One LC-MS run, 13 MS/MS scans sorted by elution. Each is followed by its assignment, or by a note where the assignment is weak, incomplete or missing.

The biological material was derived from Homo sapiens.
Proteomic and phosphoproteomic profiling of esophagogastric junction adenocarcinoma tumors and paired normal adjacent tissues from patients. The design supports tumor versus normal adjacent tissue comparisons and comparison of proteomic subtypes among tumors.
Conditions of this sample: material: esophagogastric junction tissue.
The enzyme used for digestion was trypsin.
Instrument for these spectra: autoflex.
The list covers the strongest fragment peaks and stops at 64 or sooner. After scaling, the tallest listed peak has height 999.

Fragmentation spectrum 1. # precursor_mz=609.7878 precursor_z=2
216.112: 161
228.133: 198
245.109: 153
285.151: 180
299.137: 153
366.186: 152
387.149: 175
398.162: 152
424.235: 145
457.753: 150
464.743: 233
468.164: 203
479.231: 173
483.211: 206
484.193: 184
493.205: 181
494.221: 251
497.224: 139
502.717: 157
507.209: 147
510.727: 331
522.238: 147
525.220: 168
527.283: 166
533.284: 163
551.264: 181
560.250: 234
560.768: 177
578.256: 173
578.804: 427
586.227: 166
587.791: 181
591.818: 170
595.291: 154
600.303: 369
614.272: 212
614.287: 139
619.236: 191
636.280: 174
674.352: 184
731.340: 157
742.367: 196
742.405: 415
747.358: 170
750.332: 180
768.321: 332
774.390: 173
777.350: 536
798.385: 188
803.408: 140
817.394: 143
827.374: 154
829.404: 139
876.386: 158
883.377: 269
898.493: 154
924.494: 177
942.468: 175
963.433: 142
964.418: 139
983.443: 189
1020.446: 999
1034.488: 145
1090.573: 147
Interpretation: VVGWYHSHPH
Certainty: 99%
Assignments: 424.235 is b4-H2O; 510.727 is y8^2; 525.220 is internal YHSH; 551.264 is y9-H2O^2; 560.250 is y9^2; 614.272 is y5; 742.367 is b6; 777.350 is y6; 829.404 is b7; 963.433 is y7; 1020.446 is y8

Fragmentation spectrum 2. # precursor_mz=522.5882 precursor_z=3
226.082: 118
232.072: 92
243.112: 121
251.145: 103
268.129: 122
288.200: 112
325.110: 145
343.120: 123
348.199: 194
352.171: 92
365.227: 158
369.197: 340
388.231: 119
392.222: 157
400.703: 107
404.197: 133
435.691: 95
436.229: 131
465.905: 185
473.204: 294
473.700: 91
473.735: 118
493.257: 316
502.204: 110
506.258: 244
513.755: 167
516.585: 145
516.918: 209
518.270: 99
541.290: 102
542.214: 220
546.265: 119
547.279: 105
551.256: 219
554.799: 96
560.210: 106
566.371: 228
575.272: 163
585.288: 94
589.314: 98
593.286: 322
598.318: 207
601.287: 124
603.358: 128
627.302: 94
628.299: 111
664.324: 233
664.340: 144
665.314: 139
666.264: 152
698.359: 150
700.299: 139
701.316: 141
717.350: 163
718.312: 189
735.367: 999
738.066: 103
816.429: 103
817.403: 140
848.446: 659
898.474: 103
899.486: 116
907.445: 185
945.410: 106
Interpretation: GDDT(-h2o)PLHLAASHGHR
Certainty: 35%
Runners-up: GDD(-h2o)TPLHLAASHGHR (25%); GD(-h2o)DTPLHLAASHGHR (25%)
Too few site-determining ions to place the modification firmly.
Assignments (top candidate): 348.199 is internal PLH; 352.171 is y3-NH3; 369.197 is y3; 493.257 is y9^2; 506.258 is y4; 516.585 is precursor-H2O^3; 516.918 is precursor-NH3^3; 541.290 is y10-NH3^2; 575.272 is y5-H2O; 589.314 is y11-H2O^2; 593.286 is y5; 598.318 is y11^2; 603.358 is internal PLHLAA; 664.324 is y6; 700.299 is b7-H2O; 717.350 is y7-H2O; 718.312 is b7; 735.367 is y7; 848.446 is y8

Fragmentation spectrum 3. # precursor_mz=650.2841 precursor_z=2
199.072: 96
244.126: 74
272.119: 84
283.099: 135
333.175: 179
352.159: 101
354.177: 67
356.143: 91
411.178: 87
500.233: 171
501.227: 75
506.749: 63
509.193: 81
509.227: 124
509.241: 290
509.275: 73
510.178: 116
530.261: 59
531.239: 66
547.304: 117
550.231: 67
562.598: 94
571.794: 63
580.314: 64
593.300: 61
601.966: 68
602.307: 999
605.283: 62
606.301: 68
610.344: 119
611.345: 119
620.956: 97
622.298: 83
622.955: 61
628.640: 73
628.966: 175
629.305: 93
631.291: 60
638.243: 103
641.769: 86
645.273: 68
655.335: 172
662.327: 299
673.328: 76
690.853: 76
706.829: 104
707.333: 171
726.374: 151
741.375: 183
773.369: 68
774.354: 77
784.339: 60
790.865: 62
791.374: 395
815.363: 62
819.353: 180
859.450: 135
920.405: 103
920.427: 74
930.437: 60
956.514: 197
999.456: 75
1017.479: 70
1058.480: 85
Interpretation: (pyro)-EGNPEEDLTADK
Certainty: 75%
Assignments: 244.126 is y2-H2O; 283.099 is b3; 333.175 is y3; 356.143 is internal PEE; 500.233 is y9-H2O^2; 509.193 is b5; 509.241 is y9^2; 547.304 is y5; 638.243 is b6; 641.769 is precursor-NH3^2; 662.327 is y6; 773.369 is y7-H2O; 774.354 is y7-NH3; 791.374 is y7; 920.427 is y8; 999.456 is y9-H2O; 1017.479 is y9

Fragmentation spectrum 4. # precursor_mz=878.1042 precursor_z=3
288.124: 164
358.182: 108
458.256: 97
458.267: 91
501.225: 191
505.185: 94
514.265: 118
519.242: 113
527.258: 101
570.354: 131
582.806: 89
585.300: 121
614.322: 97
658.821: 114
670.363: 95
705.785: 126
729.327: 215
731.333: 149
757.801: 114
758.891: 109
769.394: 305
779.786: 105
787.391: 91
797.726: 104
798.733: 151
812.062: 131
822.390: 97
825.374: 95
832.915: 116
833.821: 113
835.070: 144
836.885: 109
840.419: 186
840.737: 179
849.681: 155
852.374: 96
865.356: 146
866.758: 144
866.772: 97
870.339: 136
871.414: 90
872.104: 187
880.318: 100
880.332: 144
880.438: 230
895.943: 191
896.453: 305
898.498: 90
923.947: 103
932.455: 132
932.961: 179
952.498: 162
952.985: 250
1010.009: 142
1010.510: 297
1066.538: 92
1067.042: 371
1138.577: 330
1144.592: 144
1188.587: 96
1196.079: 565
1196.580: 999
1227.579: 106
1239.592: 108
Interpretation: IQDGSLDLNAAESGVQHKPSAPQGGR
Certainty: 90%
Assignments: 501.225 is b5; 514.265 is y5; 585.300 is y6; 614.322 is b6; 729.327 is b7; 758.891 is y15-H2O^2; 769.394 is y8; 797.726 is y24^3; 872.104 is precursor-H2O^3; 895.943 is y18^2; 896.453 is y18^2+i; 923.947 is b18-NH3^2; 932.455 is b18^2; 932.961 is b18^2+i; 952.498 is y19^2; 1010.009 is y20^2; 1010.510 is y20^2+i; 1066.538 is y21^2; 1138.577 is y23^2; 1144.592 is y11-H2O; 1196.079 is y24^2; 1196.580 is y24^2+i; 1227.579 is b12

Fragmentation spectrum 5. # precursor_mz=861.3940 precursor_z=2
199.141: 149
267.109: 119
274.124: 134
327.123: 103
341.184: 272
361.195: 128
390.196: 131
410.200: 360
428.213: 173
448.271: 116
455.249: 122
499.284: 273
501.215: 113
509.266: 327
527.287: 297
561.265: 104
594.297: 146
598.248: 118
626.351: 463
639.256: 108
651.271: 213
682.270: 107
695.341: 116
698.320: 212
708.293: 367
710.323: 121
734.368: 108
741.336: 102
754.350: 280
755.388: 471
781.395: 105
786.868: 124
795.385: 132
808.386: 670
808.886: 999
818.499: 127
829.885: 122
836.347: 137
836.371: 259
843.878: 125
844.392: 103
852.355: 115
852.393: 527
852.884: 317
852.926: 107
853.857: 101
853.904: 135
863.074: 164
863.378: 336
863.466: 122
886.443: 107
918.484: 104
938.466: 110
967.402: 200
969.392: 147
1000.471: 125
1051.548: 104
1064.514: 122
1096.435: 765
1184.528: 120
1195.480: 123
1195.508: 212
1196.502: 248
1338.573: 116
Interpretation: (+26)-ISGGSVVEMQGDEMTR
Certainty: 90%
Assignments: 199.141 is a2; 341.184 is b4; 410.200 is b5-H2O; 428.213 is b5; 499.284 is a6; 509.266 is b6-H2O; 527.287 is b6; 598.248 is y10^2; 626.351 is b7; 651.271 is y5; 708.293 is y6; 755.388 is b8; 836.347 is y7; 852.393 is precursor-H2O^2; 852.884 is precursor-NH3^2; 886.443 is b9; 967.402 is y8; 1096.435 is y9; 1195.508 is y10; 1196.502 is y10+i

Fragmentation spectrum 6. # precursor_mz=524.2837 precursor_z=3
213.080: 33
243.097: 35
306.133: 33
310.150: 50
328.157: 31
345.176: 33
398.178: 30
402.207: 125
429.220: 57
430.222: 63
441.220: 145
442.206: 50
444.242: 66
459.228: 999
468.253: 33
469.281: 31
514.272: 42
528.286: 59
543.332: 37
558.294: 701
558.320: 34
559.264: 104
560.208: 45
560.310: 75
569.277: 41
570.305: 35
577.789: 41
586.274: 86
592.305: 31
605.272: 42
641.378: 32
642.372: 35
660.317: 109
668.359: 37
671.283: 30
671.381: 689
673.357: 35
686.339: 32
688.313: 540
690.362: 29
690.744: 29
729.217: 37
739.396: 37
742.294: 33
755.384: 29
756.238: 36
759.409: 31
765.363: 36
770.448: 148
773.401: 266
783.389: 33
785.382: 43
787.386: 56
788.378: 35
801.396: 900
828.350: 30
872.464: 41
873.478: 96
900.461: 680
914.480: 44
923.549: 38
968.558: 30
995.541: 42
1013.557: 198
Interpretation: KSDIDEIVLVGGST(-h2o)R
Certainty: 55%
Runners-up: KSDIDEIVLVGGS(-h2o)TR (35%)
Too few site-determining ions to place the modification firmly.
Assignments (top candidate): 328.157 is y3-NH3; 402.207 is y4; 441.220 is y5-H2O; 442.206 is y5-NH3; 444.242 is b4; 459.228 is y5; 558.294 is y6; 559.264 is b5; 660.317 is a6; 671.283 is b6-NH3; 671.381 is y7; 688.313 is b6; 690.362 is b14-NH3^2; 770.448 is y8; 773.401 is a7; 783.389 is b7-H2O; 801.396 is b7; 872.464 is a8; 900.461 is b8; 995.541 is b9-H2O; 1013.557 is b9

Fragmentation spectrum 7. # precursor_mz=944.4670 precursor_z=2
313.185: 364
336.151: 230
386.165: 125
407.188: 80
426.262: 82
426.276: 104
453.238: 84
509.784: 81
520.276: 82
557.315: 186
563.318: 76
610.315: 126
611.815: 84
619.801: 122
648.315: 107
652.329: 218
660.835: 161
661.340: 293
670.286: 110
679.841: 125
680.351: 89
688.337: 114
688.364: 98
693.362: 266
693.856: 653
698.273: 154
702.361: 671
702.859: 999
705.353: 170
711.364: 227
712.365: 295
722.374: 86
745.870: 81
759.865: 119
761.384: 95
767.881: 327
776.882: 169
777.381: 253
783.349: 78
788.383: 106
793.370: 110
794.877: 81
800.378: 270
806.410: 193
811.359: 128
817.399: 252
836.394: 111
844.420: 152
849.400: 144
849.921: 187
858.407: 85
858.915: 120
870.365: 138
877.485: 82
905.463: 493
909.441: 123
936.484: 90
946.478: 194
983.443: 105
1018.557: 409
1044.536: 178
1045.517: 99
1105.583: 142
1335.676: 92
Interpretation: KDLYANTVLSGGTTMYPG
Certainty: 99%
Assignments: 336.151 is y3; 509.784 is b9^2; 520.276 is b4; 610.315 is b12^2; 652.329 is b13-NH3^2; 660.835 is b13^2; 688.337 is b6-NH3; 702.361 is b14-H2O^2; 702.859 is b14-NH3^2; 705.353 is b6; 711.364 is b14^2; 767.881 is b15-H2O^2; 776.882 is b15^2; 777.381 is b15^2+i; 783.349 is y8; 788.383 is b7-H2O; 806.410 is b7; 849.400 is b16-H2O^2; 849.921 is b16-NH3^2; 858.407 is b16^2; 858.915 is b16^2+i; 870.365 is y9; 905.463 is b8; 983.443 is y10; 1018.557 is b9; 1105.583 is b10

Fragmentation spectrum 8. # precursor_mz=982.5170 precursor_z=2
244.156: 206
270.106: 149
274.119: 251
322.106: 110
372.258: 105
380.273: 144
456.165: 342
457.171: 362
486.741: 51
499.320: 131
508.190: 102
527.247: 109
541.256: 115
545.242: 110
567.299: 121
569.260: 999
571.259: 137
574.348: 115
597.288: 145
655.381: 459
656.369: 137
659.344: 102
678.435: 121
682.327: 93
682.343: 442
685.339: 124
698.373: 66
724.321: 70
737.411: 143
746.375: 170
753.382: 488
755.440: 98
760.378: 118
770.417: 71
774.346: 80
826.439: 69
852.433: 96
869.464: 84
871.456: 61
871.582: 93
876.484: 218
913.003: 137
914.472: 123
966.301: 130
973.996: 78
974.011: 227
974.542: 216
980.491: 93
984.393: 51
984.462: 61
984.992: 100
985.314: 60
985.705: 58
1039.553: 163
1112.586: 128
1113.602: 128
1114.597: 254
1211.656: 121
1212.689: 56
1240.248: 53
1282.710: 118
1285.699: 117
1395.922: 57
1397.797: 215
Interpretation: (+26)-DAGEGLLAVQITDPEGKPK
Certainty: 90%
Assignments: 270.106 is b3; 372.258 is y3; 456.165 is b5; 569.260 is b6; 655.381 is y6; 682.343 is b7; 753.382 is b8; 770.417 is y7; 852.433 is b9; 871.456 is y8; 876.484 is y17^2; 974.011 is precursor-NH3^2; 980.491 is b10; 1112.586 is y10; 1211.656 is y11; 1282.710 is y12

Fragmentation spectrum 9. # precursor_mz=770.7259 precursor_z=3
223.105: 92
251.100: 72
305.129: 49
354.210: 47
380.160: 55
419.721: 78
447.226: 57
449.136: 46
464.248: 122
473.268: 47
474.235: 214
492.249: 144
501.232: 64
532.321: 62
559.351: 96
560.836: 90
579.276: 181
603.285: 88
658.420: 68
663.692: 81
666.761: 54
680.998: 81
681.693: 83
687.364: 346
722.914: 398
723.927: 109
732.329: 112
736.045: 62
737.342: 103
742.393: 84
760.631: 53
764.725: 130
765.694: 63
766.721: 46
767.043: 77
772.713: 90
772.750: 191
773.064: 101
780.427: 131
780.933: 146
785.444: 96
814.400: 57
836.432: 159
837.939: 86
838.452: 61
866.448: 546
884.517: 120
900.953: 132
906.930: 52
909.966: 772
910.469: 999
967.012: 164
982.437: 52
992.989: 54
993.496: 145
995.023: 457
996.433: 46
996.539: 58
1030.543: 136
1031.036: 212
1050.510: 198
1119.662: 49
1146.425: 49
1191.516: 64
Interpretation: SYAGLSGDDPDLGPAHVVTVIAR
Certainty: 90%
Assignments: 223.105 is a2; 251.100 is b2; 464.248 is a5; 474.235 is b5-H2O; 492.249 is b5; 559.351 is y5; 579.276 is b6; 658.420 is y6; 687.364 is y21^3; 722.914 is y14^2; 764.725 is precursor-H2O^3; 780.427 is y15^2; 780.933 is y15^2+i; 837.939 is y16^2; 866.448 is y17^2; 900.953 is y18-H2O^2; 909.966 is y18^2; 910.469 is y18^2+i; 995.023 is y20^2; 1030.543 is y21^2; 1031.036 is y21^2+i; 1119.662 is y11; 1191.516 is b12

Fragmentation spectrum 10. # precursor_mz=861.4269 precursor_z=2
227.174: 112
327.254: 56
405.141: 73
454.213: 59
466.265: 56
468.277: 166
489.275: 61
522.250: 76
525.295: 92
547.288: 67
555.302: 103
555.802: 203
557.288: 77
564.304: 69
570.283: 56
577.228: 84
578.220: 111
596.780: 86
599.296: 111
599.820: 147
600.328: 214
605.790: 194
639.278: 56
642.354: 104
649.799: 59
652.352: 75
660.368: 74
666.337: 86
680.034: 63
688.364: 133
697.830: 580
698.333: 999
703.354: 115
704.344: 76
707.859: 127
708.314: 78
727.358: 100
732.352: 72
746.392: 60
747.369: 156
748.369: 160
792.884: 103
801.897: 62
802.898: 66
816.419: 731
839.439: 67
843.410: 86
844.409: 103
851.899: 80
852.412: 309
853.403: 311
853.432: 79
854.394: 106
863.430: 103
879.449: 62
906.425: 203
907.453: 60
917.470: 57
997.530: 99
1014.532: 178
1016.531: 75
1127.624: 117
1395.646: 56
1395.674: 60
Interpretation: IPSAVGYQPTLATDMGT
Certainty: 85%
Assignments: 405.141 is y4-H2O; 468.277 is b5; 525.295 is b6; 577.228 is y6-H2O; 599.296 is internal PTLATD; 660.368 is a7; 688.364 is b7; 708.314 is y7; 816.419 is b8; 852.412 is precursor-H2O^2; 906.425 is y9; 1014.532 is b10; 1127.624 is b11

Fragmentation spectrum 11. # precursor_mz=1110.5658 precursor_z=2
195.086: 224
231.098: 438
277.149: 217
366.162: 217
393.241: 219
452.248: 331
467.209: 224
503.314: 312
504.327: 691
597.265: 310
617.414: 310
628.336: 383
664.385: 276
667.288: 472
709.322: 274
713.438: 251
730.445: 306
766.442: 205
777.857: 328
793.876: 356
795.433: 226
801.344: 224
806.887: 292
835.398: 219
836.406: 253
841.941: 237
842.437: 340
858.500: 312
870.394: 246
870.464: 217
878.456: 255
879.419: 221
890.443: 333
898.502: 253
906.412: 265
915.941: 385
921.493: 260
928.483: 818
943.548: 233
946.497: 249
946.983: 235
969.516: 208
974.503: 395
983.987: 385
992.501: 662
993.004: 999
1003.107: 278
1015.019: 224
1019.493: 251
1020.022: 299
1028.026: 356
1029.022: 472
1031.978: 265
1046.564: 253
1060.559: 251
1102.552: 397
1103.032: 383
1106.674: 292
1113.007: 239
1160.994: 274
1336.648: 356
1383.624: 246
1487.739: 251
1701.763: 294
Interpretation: ILYLINQGEHLGTTEATEAF
Certainty: 99%
Assignments: 366.162 is y3; 467.209 is y4; 503.314 is b4; 667.288 is y6; 730.445 is b6; 841.941 is b15^2; 842.437 is b15^2+i; 858.500 is b7; 898.502 is b8-NH3; 915.941 is y17^2; 983.987 is b18-NH3^2; 992.501 is b18^2; 993.004 is b18^2+i; 1019.493 is b19-NH3^2; 1028.026 is b19^2

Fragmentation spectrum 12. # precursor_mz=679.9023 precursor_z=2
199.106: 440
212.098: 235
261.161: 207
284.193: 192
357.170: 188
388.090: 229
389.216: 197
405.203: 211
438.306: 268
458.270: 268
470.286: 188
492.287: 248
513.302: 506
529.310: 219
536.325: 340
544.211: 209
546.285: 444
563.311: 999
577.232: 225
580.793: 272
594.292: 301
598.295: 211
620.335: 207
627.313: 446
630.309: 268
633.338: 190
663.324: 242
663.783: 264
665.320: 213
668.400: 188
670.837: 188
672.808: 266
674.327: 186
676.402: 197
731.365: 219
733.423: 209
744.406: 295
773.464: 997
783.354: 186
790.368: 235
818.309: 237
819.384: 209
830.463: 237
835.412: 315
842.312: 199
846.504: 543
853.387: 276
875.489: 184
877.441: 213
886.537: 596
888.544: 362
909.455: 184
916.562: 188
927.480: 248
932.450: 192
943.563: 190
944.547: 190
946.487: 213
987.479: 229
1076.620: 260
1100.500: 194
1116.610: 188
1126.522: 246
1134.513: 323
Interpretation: LGIPGPTPLPLLGN
Certainty: 50%
Assignments: 284.193 is b3; 513.302 is y5; 733.423 is b8; 846.504 is b9; 943.563 is b10

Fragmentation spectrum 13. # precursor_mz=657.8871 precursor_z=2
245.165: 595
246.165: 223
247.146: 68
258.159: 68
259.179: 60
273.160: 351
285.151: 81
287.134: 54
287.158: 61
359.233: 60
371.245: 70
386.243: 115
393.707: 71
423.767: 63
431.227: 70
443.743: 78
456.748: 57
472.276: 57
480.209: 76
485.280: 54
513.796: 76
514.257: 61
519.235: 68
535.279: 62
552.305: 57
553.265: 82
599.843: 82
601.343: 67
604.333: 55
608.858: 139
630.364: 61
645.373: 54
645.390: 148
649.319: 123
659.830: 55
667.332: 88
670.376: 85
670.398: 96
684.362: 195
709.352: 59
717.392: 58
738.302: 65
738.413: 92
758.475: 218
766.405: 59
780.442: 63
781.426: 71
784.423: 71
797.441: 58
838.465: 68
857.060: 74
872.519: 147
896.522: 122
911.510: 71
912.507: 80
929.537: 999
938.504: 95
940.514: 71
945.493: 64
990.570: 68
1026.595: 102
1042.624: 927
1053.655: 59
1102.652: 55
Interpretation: (+26)-VFIGNLNTALVK
Certainty: 85%
Assignments: 245.165 is a2; 273.160 is b2; 287.134 is internal NTA; 386.243 is b3; 645.390 is y6; 670.398 is b6; 758.475 is y7; 872.519 is y8; 912.507 is y9-NH3; 929.537 is y9; 938.504 is b9-H2O; 1042.624 is y10